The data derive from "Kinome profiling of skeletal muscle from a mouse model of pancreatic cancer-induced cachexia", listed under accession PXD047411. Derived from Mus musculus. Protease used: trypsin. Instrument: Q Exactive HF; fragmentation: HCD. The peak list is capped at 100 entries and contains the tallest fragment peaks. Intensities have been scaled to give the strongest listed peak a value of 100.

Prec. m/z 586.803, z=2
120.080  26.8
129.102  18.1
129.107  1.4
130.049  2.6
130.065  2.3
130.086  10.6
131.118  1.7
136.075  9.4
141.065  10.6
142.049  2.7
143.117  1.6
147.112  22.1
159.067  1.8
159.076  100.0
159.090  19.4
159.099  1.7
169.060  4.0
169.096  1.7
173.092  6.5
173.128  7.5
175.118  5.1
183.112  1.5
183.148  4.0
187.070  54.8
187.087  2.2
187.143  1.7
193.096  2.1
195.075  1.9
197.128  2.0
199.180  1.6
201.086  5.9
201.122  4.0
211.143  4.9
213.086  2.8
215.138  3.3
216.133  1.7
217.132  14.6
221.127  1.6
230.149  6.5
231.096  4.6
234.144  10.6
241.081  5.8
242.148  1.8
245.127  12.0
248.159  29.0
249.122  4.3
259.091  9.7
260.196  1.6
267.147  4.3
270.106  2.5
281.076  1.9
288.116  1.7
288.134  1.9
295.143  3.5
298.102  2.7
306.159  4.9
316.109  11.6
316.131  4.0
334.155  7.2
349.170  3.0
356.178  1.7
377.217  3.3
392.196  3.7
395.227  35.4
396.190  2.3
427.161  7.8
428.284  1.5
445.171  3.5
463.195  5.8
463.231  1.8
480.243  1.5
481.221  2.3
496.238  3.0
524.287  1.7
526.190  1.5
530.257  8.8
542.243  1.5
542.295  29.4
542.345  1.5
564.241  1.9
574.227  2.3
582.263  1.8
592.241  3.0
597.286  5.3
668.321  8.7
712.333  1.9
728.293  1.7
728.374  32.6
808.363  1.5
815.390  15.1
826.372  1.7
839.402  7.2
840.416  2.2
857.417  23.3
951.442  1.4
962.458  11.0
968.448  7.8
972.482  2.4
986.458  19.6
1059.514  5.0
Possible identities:
#1 IPFFATFDSK (very high)
Mods: none | Elemental formula: C58H81N11O15 | Calculated mass: 1171.5914 Da | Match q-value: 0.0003 | From protein: Calsequestrin-1 (Casq1, O09165) | Protein positions: 208-217 | Protein's organism: Mus musculus | Neutral mass: 1171.591 Da | Cleavage: one end was not made by the enzyme | Order not fixed by the main ion series: none
Fragment ions: 120.080: Imm-F | 129.102: y1-H2O+ | 130.086: y1-NH3+ | 147.112: y1+ | 183.148: a2+ | 211.143: b2+ | 216.133: y2-H2O+ | 234.144: y2+ | 349.170: y3+ | 496.238: y4+ | 530.257: y9++ | 597.286: y5+ | 668.321: y6+ | 815.390: y7+ | 962.458: y8+ | 1059.514: y9+